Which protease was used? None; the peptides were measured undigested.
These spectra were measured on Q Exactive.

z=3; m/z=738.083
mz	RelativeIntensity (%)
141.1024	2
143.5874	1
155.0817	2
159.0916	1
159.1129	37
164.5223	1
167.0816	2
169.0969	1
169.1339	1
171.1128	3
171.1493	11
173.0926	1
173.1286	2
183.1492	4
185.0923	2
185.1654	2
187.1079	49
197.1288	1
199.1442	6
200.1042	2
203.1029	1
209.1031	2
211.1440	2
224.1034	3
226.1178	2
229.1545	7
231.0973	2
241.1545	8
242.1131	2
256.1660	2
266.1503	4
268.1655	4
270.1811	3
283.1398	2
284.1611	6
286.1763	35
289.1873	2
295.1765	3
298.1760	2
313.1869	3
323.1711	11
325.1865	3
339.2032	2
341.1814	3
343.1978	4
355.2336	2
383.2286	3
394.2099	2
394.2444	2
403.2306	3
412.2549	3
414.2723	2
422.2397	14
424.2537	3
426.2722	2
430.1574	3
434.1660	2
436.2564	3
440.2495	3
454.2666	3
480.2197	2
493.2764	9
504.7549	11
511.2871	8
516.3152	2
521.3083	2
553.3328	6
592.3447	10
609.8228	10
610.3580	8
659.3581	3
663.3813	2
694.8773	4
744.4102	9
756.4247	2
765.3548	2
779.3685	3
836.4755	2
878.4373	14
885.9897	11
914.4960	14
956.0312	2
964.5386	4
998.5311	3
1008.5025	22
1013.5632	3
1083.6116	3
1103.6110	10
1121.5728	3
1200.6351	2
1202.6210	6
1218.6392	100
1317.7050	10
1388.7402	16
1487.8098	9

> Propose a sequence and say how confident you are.
SVVVGPSVVAVPLPLHRAHYD
Match confidence: 99%

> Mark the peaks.
1218.6392 y10, 187.1079 b2, 159.1129 a2, 286.1763 b3, 1008.5025 y8, 1388.7402 y12, 914.4960 y17++, 885.9897 y16++, 171.1493 VV-CO internal, 504.7549 y8++, 609.8228 y10++, 1317.7050 y11, 744.4102 y13++, 1487.8098 y13, 284.1611 PSV internal, 199.1442 VV internal, 553.3328 PSVVAV internal, 266.1503 PSV-H2O internal, 183.1492 PL-CO internal, 694.8773 y12++, 268.1655 b3-H2O, 383.2286 PSVV internal, 454.2666 PSVVA internal, 659.3581 y11++, 171.1128 VA internal, 224.1034 GPS-H2O internal, 270.1811 VVA internal, 341.1814 VGPS internal, 1013.5632 y19++, 424.2537 b5-H2O, 1200.6351 y10-H2O, 242.1131 GPS internal, 256.1660 VVG internal, 521.3083 b6-H2O, 434.1660 y3, 185.0923 PS internal, 211.1440 PL internal, 355.2336 VVVG internal, 167.0816 PS-H2O internal, 209.1031 AH internal, 155.0817 GP internal, 169.0969 b2-H2O, 197.1288 VP internal, 169.1339 VP-CO internal

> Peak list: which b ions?
b2 and b3.

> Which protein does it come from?
Alpha-2-HS-glycoprotein (AHSG, P12763, Bos taurus), residues 290 to 310.

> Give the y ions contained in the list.
y3, y8, y10, y11, y12, y13, y16, y17 and y19.